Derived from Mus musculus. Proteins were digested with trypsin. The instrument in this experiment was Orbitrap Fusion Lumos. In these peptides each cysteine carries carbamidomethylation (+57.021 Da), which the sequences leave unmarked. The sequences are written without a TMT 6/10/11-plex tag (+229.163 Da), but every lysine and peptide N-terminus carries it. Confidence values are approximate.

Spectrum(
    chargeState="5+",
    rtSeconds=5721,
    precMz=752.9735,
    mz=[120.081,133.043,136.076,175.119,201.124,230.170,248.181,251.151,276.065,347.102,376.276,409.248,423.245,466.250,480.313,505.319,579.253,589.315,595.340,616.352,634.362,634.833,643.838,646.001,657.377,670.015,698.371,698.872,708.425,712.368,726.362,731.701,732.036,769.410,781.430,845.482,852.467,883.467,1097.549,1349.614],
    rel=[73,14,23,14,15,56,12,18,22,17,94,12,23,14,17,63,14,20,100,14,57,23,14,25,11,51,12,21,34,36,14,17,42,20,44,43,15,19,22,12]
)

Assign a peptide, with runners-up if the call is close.
HIDIHPENTHILDGNAADLQAECDAFEEK
Assignment confidence: near certain
Next best: -

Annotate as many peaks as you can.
{"y1": 376.276, "y2": 505.319, "y3": 634.362, "y4": 781.430, "y5": 852.467, "b2": 480.313, "b3": 595.340, "b4": 708.425, "b5": 845.482, "b5++": 423.245, "b9++": 643.838, "b10++": 712.368, "b15+++": 646.001, "b18+++": 731.701, "y3-H2O": 616.352, "b9-H2O++": 634.833, "int(IH)": 251.151, "int(CD)": 276.065, "int(CDA)": 347.102, "int(PENTH)": 579.253, "immonium F": 120.081, "immonium C(cam)": 133.043, "whole tag": 230.170, "b18+++ 13C": 732.036}